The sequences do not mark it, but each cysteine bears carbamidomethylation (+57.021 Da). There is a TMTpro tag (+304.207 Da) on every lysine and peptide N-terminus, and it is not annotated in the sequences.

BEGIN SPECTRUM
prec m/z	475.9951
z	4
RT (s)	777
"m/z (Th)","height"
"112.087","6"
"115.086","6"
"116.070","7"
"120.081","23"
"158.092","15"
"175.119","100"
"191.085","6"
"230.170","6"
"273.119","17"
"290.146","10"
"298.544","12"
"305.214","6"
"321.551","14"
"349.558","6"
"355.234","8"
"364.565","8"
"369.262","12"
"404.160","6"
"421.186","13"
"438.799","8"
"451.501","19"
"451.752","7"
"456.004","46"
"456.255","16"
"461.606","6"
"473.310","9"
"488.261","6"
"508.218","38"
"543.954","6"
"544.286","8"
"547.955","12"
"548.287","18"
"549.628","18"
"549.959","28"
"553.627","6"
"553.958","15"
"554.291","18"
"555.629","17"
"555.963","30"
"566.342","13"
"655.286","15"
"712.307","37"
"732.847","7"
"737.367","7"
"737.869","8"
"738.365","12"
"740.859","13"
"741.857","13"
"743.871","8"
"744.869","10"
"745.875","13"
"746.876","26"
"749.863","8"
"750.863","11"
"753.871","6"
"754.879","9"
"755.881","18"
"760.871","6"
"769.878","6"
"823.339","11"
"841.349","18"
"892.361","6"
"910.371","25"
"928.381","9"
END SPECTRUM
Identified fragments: {"y1+ +R": 175.119, "y2+ +D": 290.146, "y3+ +M": 421.186, "y4+ +S": 508.218, "y5+ +F": 655.286, "y6+ +G": 712.307, "y7+ +E": 841.349, "b1++ +K": 369.262, "b2+++ +R": 298.544, "y1-NH3+": 158.092, "y2-NH3+": 273.119, "y3-NH3+": 404.160, "y7-H2O+": 823.339, "y8-H3PO4+": 910.371, "b2-NH3++": 438.799, "precursor-H3PO4++++": 451.501, "Imm-R-NH3": 112.087, "Imm-F": 120.081, "cleaved tag": 305.214, "precursor-H3PO4++++ isotope": 451.752}
Interpretation: KRS[Phospho]EGFSMDR [0.99]
Theoretical neutral mass: 1899.9523 Da
Intensity explained: 43%
Bonds covered: 9 of 9
Residues the ladder does not order: none

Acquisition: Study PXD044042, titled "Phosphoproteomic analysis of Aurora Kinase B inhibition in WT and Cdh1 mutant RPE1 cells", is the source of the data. In terms of species, the sample is from Homo sapiens. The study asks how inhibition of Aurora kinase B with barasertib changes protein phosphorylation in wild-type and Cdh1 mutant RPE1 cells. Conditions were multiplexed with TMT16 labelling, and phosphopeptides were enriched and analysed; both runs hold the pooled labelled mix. Conditions of this sample: strain: RPE1; material: cells; tmt mix: wild type and Cdh1 mutant, barasertib and untreated. Peptides were produced with trypsin as the protease. The mass spectrometer used was Orbitrap Eclipse, with HCD as the fragmentation method.